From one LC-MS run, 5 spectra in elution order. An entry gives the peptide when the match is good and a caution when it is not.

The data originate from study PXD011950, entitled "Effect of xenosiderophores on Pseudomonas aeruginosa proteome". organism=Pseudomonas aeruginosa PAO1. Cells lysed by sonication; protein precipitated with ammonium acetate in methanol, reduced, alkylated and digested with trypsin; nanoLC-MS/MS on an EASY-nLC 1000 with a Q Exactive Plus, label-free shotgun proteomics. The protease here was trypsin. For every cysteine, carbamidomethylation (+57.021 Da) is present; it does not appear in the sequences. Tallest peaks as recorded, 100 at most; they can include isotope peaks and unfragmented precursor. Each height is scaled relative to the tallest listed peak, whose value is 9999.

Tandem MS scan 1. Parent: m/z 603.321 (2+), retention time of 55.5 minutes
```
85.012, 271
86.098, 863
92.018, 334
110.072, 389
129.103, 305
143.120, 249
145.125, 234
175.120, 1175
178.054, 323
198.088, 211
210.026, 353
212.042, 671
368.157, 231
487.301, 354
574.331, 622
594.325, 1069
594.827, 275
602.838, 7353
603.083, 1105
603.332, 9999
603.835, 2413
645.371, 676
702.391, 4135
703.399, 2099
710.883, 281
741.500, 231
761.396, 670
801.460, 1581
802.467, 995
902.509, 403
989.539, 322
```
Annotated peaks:
ion	m/z
y1	175.120
y5	487.301
y6	574.331
y7	645.371
y8	702.391
y9	801.460
y10	902.509
y11	989.539
b3-H2O	198.088
L/I immonium	86.098
y8 iso1	703.399
y9 iso1	802.467
Suggested sequence: GSASTVGASALAGR as its M+1 isotope
P(correct): 99%
Mods: none
Cleavages seen: 8 of 13
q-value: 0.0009
Source protein: Sensory/regulatory protein RpfC (PA4112, Q9HWR8)
Position in protein: 1352-1365

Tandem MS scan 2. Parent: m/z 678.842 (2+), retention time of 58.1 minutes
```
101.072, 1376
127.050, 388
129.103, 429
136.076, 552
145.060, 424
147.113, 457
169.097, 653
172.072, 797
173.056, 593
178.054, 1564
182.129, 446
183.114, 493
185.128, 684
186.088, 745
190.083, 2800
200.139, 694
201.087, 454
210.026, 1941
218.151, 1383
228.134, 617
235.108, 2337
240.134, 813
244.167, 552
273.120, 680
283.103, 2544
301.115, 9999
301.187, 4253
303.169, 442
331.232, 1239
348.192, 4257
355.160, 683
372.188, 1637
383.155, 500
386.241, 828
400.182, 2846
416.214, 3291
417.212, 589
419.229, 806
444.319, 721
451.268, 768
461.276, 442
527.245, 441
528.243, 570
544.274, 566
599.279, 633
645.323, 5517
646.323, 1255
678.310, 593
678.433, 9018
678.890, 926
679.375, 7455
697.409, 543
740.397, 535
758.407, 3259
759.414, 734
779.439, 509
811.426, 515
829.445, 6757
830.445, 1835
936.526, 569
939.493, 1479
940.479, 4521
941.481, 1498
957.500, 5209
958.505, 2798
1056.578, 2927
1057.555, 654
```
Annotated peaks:
ion	m/z
y1	147.113
y2	244.167
y3	301.187
y4	416.214
y5	544.274
y6	645.323
y7	758.407
y8	829.445
y9	957.500
y10	1056.578
b2	173.056
b3	301.115
b4	400.182
b5	528.243
b6	599.279
y1-H2O	129.103
y5-NH3	527.245
y7-H2O	740.397
y8-H2O	811.426
y9-H2O	939.493
y9-NH3	940.479
b3-H2O	283.103
b4-NH3	383.155
a2	145.060
a3	273.120
a4	372.188
int(AI)	185.128
int(GQ)	186.088
int(QV-CO)	200.139
int(QV)	228.134
Q immonium	101.072
y6 iso1	646.323
y7 iso1	759.414
y8 iso1	830.445
y9-NH3 iso1	941.481
y9 iso1	958.505
Suggested sequence: N(deam)GQVQAITQDGPK
P(correct): 98%
Mods: deamidation on N1
Cleavages seen: 11 of 12
Source protein: Probable binding protein component of ABC transporter (PA2204, Q9I1R3)
Position in protein: 176-188

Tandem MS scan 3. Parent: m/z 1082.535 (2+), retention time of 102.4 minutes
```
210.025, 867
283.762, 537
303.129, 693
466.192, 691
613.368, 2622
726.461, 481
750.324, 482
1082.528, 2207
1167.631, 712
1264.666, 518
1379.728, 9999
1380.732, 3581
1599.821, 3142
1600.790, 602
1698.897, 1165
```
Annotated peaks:
ion	m/z
y5	613.368
y6	726.461
y11	1167.631
y13	1379.728
y15	1599.821
y16	1698.897
b3	303.129
b4	466.192
y12-H2O	1264.666
y13 iso1	1380.732
Suggested sequence: TSNYVGYPN(deam)GNQAALPLVER
P(correct): 80%

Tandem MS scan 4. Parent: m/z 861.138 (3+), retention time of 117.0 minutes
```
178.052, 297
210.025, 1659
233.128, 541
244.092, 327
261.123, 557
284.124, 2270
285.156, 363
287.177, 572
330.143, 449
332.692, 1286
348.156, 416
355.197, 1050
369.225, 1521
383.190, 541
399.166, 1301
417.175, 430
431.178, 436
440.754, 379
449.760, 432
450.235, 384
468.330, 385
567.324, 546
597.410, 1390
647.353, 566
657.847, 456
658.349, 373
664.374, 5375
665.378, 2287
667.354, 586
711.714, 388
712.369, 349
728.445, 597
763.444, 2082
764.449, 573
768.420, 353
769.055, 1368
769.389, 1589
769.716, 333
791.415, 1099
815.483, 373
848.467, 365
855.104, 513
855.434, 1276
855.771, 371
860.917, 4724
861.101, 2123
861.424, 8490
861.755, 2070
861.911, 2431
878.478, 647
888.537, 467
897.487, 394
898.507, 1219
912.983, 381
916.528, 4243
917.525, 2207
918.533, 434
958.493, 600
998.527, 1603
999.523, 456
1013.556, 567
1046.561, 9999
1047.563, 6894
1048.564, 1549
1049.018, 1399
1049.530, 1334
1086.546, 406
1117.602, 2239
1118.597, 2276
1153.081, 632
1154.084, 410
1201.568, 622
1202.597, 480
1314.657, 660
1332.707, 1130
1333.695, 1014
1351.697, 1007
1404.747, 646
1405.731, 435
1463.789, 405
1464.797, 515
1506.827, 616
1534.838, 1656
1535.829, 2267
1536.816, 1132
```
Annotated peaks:
ion	m/z
y3	369.225
y5	567.324
y6	664.374
y6++	332.692
y7	763.444
y8	878.478
y10	1046.561
y11	1117.602
y14	1404.747
b5	597.410
b6	728.445
b7	815.483
b8	916.528
b13	1463.789
b14	1534.838
y6-NH3	647.353
b8-H2O	898.507
b8-H2O++	449.760
b12-H2O	1332.707
b12-NH3++	667.354
b19-H2O++	998.527
a8	888.537
a14	1506.827
int(PY-CO)	233.128
int(PY)	261.123
int(PAD)	284.124
int(PYS-H2O)	330.143
int(PYS)	348.156
int(PADV)	383.190
y6 iso1	665.378
y7 iso1	764.449
b8 iso1	917.525
b8 iso2	918.533
y10 iso1	1047.563
y10 iso2	1048.564
y11 iso1	1118.597
b13 iso1	1464.797
b14 iso1	1535.829
Suggested sequence: RILTIMSTPYSSLAPADVPPTPPR as its M+1 isotope
P(correct): 99%
Mods: none
Cleavages seen: 12 of 23
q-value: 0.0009
Source protein: AmbC (ambC, Q9I1H1)
Position in protein: 332-355

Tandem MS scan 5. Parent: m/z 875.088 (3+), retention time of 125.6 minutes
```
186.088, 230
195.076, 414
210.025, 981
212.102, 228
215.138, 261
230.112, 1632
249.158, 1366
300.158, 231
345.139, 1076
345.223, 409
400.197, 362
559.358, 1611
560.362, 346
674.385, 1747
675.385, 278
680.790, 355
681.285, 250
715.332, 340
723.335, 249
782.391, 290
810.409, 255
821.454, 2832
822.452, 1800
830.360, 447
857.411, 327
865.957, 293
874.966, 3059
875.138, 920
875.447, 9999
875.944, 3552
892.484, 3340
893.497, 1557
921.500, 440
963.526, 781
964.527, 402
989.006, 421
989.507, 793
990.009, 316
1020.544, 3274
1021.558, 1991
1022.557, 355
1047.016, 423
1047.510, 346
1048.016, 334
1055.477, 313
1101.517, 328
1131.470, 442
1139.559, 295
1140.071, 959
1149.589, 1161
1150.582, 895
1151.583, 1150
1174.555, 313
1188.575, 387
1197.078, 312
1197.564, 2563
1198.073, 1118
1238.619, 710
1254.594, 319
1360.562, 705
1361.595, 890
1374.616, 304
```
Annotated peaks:
ion	m/z
y3	345.223
y5	559.358
y6	674.385
y7	821.454
y8	892.484
y9	963.526
y10	1020.544
y11	1149.589
y19++	989.006
y21++	1139.559
y22++	1197.078
b2	230.112
b3	345.139
b12	1360.562
b12++	680.790
b15++	830.360
y22-NH3++	1188.575
b2-H2O	212.102
int(TL)	215.138
y5 iso1	560.362
y6 iso1	675.385
b12++ iso1	681.285
y7 iso1	822.452
y9 iso1	964.527
y19++ iso1	989.507
y19++ iso2	990.009
y21++ iso1	1140.071
Suggested sequence: TQDWDAGRLDSDLEGAAFDTLAVR as its M+1 isotope
P(correct): 99%
Mods: none
Cleavages seen: 12 of 23
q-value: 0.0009
Source protein: O-succinylhomoserine sulfhydrylase (metZ, P55218)
Position in protein: 2-25